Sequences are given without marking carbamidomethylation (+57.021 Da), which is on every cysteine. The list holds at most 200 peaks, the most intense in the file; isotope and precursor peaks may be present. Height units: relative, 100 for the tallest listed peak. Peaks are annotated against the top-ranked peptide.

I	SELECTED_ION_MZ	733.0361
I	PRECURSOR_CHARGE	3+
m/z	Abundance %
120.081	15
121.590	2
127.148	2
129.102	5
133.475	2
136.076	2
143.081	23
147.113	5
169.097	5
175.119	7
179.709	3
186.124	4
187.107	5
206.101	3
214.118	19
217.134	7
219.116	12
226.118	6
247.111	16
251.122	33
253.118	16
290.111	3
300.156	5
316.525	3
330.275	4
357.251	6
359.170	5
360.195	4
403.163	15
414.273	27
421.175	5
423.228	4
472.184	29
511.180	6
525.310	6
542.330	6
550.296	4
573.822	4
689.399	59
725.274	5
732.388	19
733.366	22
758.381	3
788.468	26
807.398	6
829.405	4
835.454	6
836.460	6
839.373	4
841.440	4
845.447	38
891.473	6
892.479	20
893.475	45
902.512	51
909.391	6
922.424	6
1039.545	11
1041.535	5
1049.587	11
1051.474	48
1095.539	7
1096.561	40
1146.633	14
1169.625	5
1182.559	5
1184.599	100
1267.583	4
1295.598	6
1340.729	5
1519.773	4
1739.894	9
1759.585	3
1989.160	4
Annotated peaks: 120.081 -> immonium F, 129.102 -> y1-H2O, 143.081 -> b2, 147.113 -> y1, 186.124 -> a3, 214.118 -> b3, 300.156 -> internal ALD, 357.251 -> y3, 359.170 -> internal PFN, 414.273 -> y4, 511.180 -> internal HEN(deam)E, 525.310 -> y5-NH3, 542.330 -> y5, 573.822 -> y10++, 689.399 -> y6, 733.366 -> internal PFNVFQ, 788.468 -> y7, 807.398 -> b8, 902.512 -> y8, 922.424 -> b9, 1049.587 -> y9, 1051.474 -> b10, 1146.633 -> y10, 1295.598 -> b12
First choice: AAALDVHEN(deam)EPFNVFQGPLK
Assignment confidence: 0.98
Competing matches: -
Chemical formula: C100H149N25O31 | Mass error: +0.6 ppm | Intensity explained: 40% | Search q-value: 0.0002 | Residues whose order the peaks leave open: L4-E8, P18-L19

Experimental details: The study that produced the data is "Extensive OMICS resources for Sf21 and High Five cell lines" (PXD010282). The study covers Spodoptera frugiperda and Trichoplusia ni. Conditions of this sample: strain: High Five; material: cells; extract: tryptic peptides, high pH reversed-phase prefractionated; method: MaxQuant Andromeda peak list, HCD FTMS. Proteolysis was carried out with trypsin. The peak lists were processed by MaxQuant, which moves fragments of known charge to their 1+ m/z.